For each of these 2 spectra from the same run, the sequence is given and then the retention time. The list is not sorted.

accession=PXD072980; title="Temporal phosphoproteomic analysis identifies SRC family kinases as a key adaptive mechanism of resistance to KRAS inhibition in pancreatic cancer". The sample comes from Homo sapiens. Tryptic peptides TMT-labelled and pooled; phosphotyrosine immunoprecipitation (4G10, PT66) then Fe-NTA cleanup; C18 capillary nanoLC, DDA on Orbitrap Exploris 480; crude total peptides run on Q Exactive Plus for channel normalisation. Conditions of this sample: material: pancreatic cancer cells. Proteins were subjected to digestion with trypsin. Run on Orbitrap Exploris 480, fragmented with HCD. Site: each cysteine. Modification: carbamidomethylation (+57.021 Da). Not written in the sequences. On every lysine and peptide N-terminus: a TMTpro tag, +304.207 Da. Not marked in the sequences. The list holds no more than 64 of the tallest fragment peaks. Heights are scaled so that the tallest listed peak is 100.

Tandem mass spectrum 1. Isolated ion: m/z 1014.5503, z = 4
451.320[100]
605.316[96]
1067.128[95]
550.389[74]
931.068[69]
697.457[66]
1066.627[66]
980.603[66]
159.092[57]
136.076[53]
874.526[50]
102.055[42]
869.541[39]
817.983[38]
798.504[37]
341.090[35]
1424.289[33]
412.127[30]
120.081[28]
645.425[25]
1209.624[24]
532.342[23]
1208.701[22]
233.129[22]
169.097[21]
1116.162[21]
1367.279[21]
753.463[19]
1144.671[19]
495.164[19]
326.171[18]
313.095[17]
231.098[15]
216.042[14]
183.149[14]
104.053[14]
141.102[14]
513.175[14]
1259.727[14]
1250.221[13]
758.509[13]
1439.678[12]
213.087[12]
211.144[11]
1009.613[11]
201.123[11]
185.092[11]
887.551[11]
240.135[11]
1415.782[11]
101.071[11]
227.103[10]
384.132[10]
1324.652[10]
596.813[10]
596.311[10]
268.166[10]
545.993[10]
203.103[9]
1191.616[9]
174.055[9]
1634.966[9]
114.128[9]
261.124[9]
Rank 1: NIILEEGKEILVGDVGQTVDDPY(ph)ATFVK 99%
Interpreted peaks: imm Q = 101.071; imm E = 102.055; imm F = 120.081; imm Y = 136.076; int. DP-CO = 185.092; int. TV = 201.123; int. DP = 213.087; imm Y(ph) = 216.042; int. PY(ph)-CO = 313.095; int. PY(ph) = 341.090; int. PY(ph)A = 412.127; y1 = 451.320; int. PY(ph)AT = 513.175; b2 = 532.342; y2 = 550.389; y7-H2O^2 = 596.311; y7-H2O^2+i = 596.813; y7^2 = 605.316; b3 = 645.425; y3 = 697.457; b8^2 = 753.463; b4 = 758.509; y4 = 798.504; b9^2 = 817.983; y5 = 869.541; b10^2 = 874.526; b5 = 887.551; b11^2 = 931.068; b12^2 = 980.603; b14^2 = 1066.627; b14^2+i = 1067.128; b15^2 = 1116.162; b16^2 = 1144.671; y7-H2O = 1191.616; b17^2 = 1208.701; y7 = 1209.624; b18-H2O^2 = 1250.221; y8 = 1324.652; y9 = 1439.678; b9 = 1634.966
Eluted at 129.8 min

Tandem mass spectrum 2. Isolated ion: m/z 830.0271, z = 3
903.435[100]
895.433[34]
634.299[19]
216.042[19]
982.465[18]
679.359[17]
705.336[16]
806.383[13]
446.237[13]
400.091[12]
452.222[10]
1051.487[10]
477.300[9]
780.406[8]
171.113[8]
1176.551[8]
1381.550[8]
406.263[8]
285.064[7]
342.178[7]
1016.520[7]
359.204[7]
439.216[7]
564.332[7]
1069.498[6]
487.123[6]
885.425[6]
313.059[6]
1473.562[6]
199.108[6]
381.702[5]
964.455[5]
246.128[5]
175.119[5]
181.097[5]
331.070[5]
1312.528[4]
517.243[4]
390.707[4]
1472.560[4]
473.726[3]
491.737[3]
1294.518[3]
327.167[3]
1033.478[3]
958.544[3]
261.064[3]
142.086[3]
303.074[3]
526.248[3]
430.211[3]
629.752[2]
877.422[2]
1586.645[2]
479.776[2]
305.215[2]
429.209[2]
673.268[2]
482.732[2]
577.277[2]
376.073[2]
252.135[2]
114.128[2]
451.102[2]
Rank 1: TASDTDSSY(ph)CIPTAGMSPSR 95%
Interpreted peaks: int. PT-CO = 171.113; y1 = 175.119; int. PT-H2O = 181.097; int. PT = 199.108; imm Y(ph) = 216.042; int. SY(ph)-CO = 303.074; intact tag = 305.215; int. SY(ph)-H2O = 313.059; int. PTAG = 327.167; int. SY(ph) = 331.070; y3-NH3 = 342.178; y3 = 359.204; b1 = 406.263; y4-NH3 = 429.209; y4 = 446.237; y9^2 = 452.222; b2 = 477.300; b3 = 564.332; y5 = 577.277; y6 = 634.299; b4 = 679.359; y7 = 705.336; b5 = 780.406; y8 = 806.383; b6-H2O = 877.422; y9-H2O = 885.425; b6 = 895.433; y9 = 903.435; b7-H2O = 964.455; b7 = 982.465; y10 = 1016.520; b8-H2O = 1051.487; b8 = 1069.498; y11 = 1176.551; b9-H2O = 1294.518; b9 = 1312.528; b10 = 1472.560; b10+i = 1473.562
Eluted at 60.2 min